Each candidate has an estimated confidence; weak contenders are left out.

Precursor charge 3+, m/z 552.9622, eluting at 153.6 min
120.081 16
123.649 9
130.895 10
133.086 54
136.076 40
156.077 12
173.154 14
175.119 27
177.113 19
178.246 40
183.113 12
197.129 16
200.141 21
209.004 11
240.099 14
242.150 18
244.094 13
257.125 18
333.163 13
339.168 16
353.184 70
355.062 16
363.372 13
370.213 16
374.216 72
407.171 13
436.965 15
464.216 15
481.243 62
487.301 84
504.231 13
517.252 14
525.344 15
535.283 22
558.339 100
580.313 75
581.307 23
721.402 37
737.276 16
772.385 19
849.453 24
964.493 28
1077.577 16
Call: [-17.0265]-QLQQVLDQYALAQR - 0.99
Error: +1.0 ppm | Cleavages seen: 9 of 13 | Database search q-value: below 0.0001
Fragment matches: y1 = 175.119, y3 = 374.216, y4 = 487.301, y5 = 558.339, y6 = 721.402, y8 = 964.493, y9 = 1077.577, b3 = 353.184, b4 = 481.243, b5 = 580.313, b4-NH3 = 464.216, a2 = 197.129, int LQ = 242.150, int DQ = 244.094, int QQ = 257.125, int LQQ = 370.213, imm. Y = 136.076

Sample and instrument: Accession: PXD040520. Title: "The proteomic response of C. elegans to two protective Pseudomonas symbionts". The material is from Caenorhabditis elegans. Sample details: material: whole body; genotype: wild type; treatment: Escherichia coli OP50 (control); time: 12 h post L4 (young adult); medium: peptone-free medium plates. enzyme=trypsin. MS instrument: Orbitrap Fusion Lumos | fragmentation: HCD.